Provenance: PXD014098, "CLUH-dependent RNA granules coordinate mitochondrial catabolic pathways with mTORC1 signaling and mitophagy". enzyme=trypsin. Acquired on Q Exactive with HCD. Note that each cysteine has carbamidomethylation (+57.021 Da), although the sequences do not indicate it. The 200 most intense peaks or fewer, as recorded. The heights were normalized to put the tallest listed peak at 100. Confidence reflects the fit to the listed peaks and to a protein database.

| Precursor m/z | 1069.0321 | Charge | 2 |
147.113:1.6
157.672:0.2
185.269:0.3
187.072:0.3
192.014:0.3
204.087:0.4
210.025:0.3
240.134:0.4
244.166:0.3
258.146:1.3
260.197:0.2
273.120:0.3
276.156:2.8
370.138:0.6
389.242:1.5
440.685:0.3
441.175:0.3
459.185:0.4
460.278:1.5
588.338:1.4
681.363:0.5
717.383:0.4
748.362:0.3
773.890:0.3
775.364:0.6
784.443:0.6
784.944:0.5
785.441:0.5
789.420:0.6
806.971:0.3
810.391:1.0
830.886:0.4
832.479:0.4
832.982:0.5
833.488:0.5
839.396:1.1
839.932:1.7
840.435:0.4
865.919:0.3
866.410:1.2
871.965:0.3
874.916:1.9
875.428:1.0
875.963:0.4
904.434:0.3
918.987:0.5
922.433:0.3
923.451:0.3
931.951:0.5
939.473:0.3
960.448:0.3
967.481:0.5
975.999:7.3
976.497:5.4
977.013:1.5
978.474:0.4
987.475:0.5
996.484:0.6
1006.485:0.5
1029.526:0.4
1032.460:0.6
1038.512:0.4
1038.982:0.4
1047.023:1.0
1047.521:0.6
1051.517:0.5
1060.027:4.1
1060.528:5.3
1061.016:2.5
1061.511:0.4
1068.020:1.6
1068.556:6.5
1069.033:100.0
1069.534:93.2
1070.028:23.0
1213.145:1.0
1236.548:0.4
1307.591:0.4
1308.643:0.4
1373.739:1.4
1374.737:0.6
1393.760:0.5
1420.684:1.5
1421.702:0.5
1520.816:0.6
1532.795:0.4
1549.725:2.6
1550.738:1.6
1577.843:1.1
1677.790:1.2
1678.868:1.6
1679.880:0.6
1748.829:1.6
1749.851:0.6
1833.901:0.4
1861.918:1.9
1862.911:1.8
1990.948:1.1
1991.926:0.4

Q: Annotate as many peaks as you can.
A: y1 147.113; y2 276.156; y3 389.242; y4 460.278; y5 588.338; y6 717.383; y13 1373.739; y14 1520.816; y15 1577.843; y15++ 789.420; y16 1678.868; y18++ 918.987; y19++ 975.999; b2 187.072; b5 459.185; b14 1307.591; b15 1420.684; b16 1549.725; b16++ 775.364; b17 1677.790; b17++ 839.396; b18 1748.829; b18++ 874.916; b19 1861.918; b20 1990.948; y2-H2O 258.146; y19-NH3++ 967.481; b4-H2O 370.138; b5-H2O 441.175; b17-NH3++ 830.886; b18-H2O++ 865.919; b18-NH3++ 866.410; b20-NH3++ 987.475; a3 273.120; precursor-H2O++ 1060.027; precursor++ 1069.033; y19++ 13C 976.497; precursor-H2O++ 13C 1060.528; precursor++ 13C 1069.534; precursor++ 13C2 1070.028; y13 13C 1374.737; b16 13C 1550.738; y16 13C 1679.880; b19 13C 1862.911

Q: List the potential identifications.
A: ADNSATGFGTGTRALEQALEK
Est. probability: 99%

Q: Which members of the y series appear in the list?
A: y1, y2, y3, y4, y5, y6, y13, y14, y15, y16, y18 and y19.

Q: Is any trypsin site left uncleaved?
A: 1 altogether: after R13.